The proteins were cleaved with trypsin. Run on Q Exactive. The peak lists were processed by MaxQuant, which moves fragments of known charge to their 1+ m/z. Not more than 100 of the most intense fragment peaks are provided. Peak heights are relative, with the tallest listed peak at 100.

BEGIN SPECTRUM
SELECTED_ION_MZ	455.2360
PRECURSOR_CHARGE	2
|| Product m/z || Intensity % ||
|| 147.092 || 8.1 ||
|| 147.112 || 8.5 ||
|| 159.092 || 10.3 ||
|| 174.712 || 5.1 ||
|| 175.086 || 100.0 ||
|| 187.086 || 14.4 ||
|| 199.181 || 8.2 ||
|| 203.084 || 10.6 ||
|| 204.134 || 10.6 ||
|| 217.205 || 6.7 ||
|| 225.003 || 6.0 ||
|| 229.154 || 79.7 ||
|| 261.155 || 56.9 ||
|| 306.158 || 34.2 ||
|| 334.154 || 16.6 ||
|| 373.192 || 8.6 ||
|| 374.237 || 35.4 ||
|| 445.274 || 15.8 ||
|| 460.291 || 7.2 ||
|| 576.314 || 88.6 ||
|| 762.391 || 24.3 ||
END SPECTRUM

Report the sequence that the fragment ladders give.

The precursor appears at m/z 455.2360 with charge 2+; its neutral mass is 908.457 Da.

The y series is read from the C-terminus and starts from water plus a proton (19.018):
y1 147.112: +128.094 = K
y2 204.134: +57.022 = G
y3 261.155: +57.021 = G
y4 374.237: +113.082 = L/I
y5 445.274: +71.037 = A
y6 576.314: +131.040 = M
y7 762.391: +186.077 = W
Beyond the last y ion, up to the whole peptide (MH+): 147.07 = F

This spectrum was matched to FWMALGGK, which has a computed mass of 908.458 Da. The steps do not tell L from I, so the letters chosen there are not shown by the ladders.

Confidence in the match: 99%
Fragment assignments:
y1 +K 147.112
y2 +G 204.134
y3 +G 261.155
y4 +L 374.237
y5 +A 445.274
y6 +M 576.314
y7 +W 762.391
b2 +FW 334.154
y7-NH3²⁺ 373.192
a2 306.158
MA internal 203.084
imm(W) 159.092